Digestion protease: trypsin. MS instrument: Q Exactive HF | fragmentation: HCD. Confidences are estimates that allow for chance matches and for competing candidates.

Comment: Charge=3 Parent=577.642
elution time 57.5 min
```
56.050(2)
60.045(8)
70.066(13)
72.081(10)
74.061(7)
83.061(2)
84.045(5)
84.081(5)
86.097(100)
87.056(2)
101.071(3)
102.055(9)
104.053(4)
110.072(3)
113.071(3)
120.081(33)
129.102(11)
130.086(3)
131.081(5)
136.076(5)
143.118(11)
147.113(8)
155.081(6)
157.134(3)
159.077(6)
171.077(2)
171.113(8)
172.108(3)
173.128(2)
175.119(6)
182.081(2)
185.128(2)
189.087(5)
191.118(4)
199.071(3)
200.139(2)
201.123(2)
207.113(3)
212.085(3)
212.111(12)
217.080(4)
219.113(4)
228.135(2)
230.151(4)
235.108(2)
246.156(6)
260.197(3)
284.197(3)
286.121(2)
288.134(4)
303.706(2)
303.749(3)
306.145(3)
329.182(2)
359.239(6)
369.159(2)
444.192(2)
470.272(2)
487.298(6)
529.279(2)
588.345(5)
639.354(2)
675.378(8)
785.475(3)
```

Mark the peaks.
  175.12 y1
  246.16 y2
  359.24 y3
  487.30 y4
  588.35 y5
  675.38 y6
  171.11 b2
  284.20 b3
  470.27 y4-17
  143.12 a2
  131.08 internal-TG-28
  155.08 internal-PG
  157.13 internal-LA-28
  159.08 internal-TG
  171.08 internal-ST-18
  173.13 internal-LS-28
  185.13 internal-LA
  189.09 internal-ST
  199.07 internal-SE-18
  201.12 internal-LS
  217.08 internal-SE
  286.12 internal-PGM
  444.19 internal-PGMTG
  60.05 Imm-S
  70.07 Imm-P
  74.06 Imm-T
  84.05 Imm-E-18
  86.10 Imm-L/I
  101.07 Imm-Q
  102.06 Imm-E
  104.05 Imm-M

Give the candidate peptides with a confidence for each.
LGLPGMTGLSESTQLAR (0.99)